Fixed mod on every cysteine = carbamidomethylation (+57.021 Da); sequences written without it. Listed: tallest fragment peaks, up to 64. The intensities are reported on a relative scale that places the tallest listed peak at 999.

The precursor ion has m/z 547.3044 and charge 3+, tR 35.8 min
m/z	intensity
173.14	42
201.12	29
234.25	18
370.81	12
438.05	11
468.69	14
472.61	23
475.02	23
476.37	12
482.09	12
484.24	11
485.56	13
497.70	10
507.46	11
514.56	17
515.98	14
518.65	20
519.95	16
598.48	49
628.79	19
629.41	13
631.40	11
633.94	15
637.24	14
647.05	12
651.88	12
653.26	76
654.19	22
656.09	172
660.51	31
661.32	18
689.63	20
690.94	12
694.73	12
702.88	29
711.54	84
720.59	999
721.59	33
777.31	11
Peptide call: SLFMLKELNNKFR 80%
Neutral mass: 1638.891 Da
Marked peaks:
173.14	42	a2
201.12	29	b2
234.25	18	none
370.81	12	none
438.05	11	none
468.69	14	none
472.61	23	none
475.02	23	none
476.37	12	none
482.09	12	none
484.24	11	none
485.56	13	none
497.70	10	none
507.46	11	none
514.56	17	none
515.98	14	none
518.65	20	none
519.95	16	none
598.48	49	none
628.79	19	none
629.41	13	none
631.40	11	none
633.94	15	none
637.24	14	none
647.05	12	none
651.88	12	none
653.26	76	none
654.19	22	none
656.09	172	none
660.51	31	none
661.32	18	none
689.63	20	none
690.94	12	none
694.73	12	none
702.88	29	none
711.54	84	y11-H2O²⁺
720.59	999	y11²⁺
721.59	33	none
777.31	11	none

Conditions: The sample was obtained from Homo sapiens. Sample conditions: material: blood plasma, immunodepleted of 14 abundant proteins. Enzyme: trypsin. Instrument: LTQ Orbitrap Elite (fragmentation by CID). Expect fragment mass errors of up to 0.5 m/z.